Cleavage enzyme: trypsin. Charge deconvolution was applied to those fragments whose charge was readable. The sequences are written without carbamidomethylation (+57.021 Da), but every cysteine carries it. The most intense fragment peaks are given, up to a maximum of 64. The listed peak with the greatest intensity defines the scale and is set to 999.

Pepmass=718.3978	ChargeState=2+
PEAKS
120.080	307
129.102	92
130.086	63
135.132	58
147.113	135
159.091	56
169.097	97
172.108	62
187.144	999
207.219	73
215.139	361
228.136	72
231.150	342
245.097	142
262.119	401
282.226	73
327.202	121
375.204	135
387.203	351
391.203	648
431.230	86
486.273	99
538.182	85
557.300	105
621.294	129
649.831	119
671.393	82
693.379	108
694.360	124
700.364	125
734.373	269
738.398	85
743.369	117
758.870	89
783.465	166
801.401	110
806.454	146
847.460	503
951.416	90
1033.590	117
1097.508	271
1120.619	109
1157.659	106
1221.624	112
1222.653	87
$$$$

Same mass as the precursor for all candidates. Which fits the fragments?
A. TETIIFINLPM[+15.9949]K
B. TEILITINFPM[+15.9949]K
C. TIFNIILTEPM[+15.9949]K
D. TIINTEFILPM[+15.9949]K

Answer: C

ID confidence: 99%
Fragment matches: {"y1": 147.113, "y3": 391.203, "y5": 621.294, "y6": 734.373, "y7": 847.460, "b2": 215.139, "y1-18": 129.102, "y1-17": 130.086, "y3-64": 327.202, "y7-64": 783.465, "y10-64": 1157.659, "a2": 187.144, "int. NI": 228.136, "int. PM[+15.9949]": 245.097, "int. FN": 262.119, "int. IFN": 375.204, "imm. F": 120.080}